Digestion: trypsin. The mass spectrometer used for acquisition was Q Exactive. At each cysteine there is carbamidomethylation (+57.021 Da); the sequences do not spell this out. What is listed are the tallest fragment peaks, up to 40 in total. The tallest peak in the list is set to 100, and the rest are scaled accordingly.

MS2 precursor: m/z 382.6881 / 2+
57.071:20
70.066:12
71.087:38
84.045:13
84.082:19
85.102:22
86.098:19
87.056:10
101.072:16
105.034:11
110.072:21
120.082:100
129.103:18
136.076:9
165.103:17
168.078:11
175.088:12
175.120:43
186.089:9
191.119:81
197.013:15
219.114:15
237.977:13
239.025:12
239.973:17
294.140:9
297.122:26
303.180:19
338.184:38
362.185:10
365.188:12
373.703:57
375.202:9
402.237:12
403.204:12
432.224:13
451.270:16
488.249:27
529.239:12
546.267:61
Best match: AFNEAGR
Estimated confidence: 95%
Other candidates: nothing close
Mods: none
Elemental formula: C32H49N11O11
Cleavages seen: 4 of 6
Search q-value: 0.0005
Residues the ladder does not order: A1-F2, A5-G6
Fragment annotation: immonium E-18 at 84.045, immonium N at 87.056, immonium F at 120.082, y1 at 175.120, a2 at 191.119, b2 at 219.114, y3 at 303.180, y4 at 432.224, y5-17 at 529.239, y5 at 546.267